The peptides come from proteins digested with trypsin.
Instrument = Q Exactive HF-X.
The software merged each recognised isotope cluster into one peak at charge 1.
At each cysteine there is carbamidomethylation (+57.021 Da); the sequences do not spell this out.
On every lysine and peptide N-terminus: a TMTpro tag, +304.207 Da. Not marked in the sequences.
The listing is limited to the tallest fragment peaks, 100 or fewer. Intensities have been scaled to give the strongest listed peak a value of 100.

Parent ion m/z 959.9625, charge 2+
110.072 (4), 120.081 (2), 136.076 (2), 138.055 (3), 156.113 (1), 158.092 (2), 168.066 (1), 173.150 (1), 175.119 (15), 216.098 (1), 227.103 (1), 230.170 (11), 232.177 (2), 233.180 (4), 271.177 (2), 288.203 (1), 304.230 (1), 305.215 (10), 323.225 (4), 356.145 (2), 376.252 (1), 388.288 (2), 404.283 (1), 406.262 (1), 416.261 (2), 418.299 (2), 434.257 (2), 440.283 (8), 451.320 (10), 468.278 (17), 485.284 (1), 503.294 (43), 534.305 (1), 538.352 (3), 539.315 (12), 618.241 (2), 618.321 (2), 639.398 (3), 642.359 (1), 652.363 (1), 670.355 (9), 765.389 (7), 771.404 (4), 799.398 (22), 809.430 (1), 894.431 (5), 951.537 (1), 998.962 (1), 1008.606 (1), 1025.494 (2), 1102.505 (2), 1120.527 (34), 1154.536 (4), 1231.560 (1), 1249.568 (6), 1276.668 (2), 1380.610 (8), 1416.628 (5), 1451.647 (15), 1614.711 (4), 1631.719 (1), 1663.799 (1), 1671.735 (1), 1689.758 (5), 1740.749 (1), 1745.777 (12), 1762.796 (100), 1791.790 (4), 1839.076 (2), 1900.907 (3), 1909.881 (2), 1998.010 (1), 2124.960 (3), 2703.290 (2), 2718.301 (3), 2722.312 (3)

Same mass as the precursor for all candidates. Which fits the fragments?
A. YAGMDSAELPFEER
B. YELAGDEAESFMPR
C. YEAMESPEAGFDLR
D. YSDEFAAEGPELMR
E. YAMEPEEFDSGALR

The answer is YAMEPEEFDSGALR, option E.

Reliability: 99%
Ion assignments: {"120.08": "imm. F", "136.08": "imm. Y", "158.09": "y1-NH3", "175.12": "y1", "216.10": "internal SGA", "227.10": "internal EP", "271.18": "y2-NH3", "288.20": "y2", "305.22": "whole tag", "356.15": "internal EPE", "416.26": "y4", "440.28": "a1", "468.28": "b1", "485.28": "y5-H2O", "503.29": "y5", "539.32": "b2", "618.24": "internal PEEFD", "618.32": "y6", "642.36": "a3", "670.36": "b3", "765.39": "y7", "771.40": "a4", "799.40": "b4", "894.43": "y8", "1025.49": "b6", "1120.53": "y10", "1154.54": "b7", "1231.56": "y11-H2O", "1249.57": "y11", "1380.61": "y12", "1416.63": "b9", "1451.65": "y13", "1631.72": "b12"}